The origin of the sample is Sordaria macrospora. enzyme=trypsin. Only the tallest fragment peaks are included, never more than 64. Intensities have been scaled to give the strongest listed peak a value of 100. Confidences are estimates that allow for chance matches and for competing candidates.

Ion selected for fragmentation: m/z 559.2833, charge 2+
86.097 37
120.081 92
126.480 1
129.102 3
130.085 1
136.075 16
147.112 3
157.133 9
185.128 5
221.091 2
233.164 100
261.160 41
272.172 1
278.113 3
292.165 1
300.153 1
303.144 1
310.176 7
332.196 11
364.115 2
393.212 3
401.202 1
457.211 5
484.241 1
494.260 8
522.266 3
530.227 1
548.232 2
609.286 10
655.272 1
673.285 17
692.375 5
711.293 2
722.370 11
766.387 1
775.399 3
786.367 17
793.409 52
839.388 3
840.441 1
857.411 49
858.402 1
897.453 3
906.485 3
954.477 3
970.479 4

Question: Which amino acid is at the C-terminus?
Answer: Lysine, written K.

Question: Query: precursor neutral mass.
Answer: 1116.552 Da, found by subtracting 1.00728 from the m/z and multiplying the difference by 2.

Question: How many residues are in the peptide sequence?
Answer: 9 residues long.

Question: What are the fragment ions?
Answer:
ion	m/z
a2	233.164
imm(F)	120.081
y7-CH4SO	793.409
y7	857.411
b2	261.160
imm(L/I)	86.097
y6	786.367
y5	673.285
imm(Y)	136.075
b3	332.196
y6-CH4SO	722.370
y5-CH4SO	609.286
int. LA-CO	157.133
y4-CH4SO	494.260
y2	310.176
int. LA	185.128
y3	457.211
y3-CH4SO	393.212
y7-H2O	839.388
y1-H2O	129.102
y1	147.112
int. DTM[Oxidation]	364.115
y1-NH3	130.085
int. ALDT	401.202
y2-H2O	292.165
y5-H2O	655.272
int. ALD	300.153

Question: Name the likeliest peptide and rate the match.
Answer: FLALDTM[Oxidation]YK (99%)

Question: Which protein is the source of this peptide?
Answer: Uncharacterized protein (SMACR_03547, A0A8S9A658), residues 241 to 249.

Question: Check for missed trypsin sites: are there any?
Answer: No missed sites.

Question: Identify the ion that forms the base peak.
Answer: Peak at m/z 233.164, assigned a2: the first 2 residues (FL), charge 1+, minus CO.

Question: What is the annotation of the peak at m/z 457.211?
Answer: The peak at m/z 457.211 belongs to y3, i.e. the last 3 residues (MYK), charge 1+.